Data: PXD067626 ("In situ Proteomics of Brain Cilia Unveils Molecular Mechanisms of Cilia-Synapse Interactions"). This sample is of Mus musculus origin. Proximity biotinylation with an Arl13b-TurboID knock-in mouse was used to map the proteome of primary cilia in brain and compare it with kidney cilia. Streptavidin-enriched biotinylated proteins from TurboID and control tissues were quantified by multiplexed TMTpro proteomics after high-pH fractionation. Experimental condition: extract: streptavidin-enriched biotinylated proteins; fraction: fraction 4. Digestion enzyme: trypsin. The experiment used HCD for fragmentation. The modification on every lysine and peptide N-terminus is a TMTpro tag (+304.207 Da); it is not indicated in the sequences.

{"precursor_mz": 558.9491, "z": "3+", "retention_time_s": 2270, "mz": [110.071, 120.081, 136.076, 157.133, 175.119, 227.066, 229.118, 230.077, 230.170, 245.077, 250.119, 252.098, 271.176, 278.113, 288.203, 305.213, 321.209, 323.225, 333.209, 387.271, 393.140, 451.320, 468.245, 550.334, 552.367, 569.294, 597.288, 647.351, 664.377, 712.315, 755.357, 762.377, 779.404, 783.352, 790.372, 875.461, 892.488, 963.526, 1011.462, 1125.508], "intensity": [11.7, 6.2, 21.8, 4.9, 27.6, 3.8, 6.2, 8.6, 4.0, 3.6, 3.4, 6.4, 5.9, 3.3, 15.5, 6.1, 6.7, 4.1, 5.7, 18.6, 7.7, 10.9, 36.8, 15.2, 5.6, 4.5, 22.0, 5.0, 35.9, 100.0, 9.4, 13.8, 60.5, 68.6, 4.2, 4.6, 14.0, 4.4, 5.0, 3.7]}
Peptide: M(diox)EDALDNYVIR
Match confidence: fairly confident
Next best: none
PTMs: dioxidation on M1
Chemical formula: C65[13C]7H116N16[15N]2O25S
Calculated mass: 1673.8255 Da
Mass error: -0.0 ppm
Backbone bonds with an ion: 10 of 10
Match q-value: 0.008
Precursor neutral mass: 1673.825 Da
Residues the ladder does not order: none
Fragment matches: b3 = 712.315; b4 = 783.352; y6 = 779.404; b1 = 468.245; y5 = 664.377; y1 = 175.119; b2 = 597.288; immonium Y = 136.076; y3 = 387.271; y2 = 288.203; y4 = 550.334; y7 = 892.488; y6-NH3 = 762.377; a4 = 755.357; internal-DN = 230.077; internal-DNY = 393.140; internal-LD = 229.118; whole tag = 305.213; y2-NH3 = 271.176; y5-NH3 = 647.351; b6 = 1011.462; y7-NH3 = 875.461; a2 = 569.294; y8 = 963.526; internal-ED-H2O = 227.066; b7 = 1125.508; internal-ED = 245.077; internal-NY-CO = 250.119; internal-NY = 278.113